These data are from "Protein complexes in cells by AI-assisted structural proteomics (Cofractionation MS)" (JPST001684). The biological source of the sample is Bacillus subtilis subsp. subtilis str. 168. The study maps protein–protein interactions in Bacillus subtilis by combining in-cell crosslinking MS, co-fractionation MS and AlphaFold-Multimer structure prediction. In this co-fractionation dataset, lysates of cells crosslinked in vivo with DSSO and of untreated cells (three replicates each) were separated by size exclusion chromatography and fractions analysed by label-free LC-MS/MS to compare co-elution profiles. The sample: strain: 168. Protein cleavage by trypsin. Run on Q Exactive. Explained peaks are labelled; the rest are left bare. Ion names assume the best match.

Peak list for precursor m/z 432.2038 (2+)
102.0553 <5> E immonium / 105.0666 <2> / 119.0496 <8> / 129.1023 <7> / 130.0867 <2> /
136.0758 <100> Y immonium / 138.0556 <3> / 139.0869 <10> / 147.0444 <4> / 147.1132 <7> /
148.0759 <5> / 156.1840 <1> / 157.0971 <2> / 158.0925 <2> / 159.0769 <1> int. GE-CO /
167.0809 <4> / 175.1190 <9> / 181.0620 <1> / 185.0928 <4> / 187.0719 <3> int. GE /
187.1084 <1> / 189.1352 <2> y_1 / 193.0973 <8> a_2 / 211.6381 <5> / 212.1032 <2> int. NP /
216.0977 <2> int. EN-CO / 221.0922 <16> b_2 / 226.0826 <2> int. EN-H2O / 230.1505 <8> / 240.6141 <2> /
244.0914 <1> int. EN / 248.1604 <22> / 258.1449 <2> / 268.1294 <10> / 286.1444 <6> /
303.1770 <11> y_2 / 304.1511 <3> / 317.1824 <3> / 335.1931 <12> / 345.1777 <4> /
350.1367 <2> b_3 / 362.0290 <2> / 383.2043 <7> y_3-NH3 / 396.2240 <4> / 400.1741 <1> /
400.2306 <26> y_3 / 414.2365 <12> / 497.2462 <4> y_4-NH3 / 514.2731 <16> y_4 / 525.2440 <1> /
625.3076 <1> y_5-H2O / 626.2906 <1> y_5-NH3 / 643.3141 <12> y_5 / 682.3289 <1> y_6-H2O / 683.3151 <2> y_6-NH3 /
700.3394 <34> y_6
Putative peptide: YGENPNR[Methyl] - 0.60
Neutral mass: 862.393 Da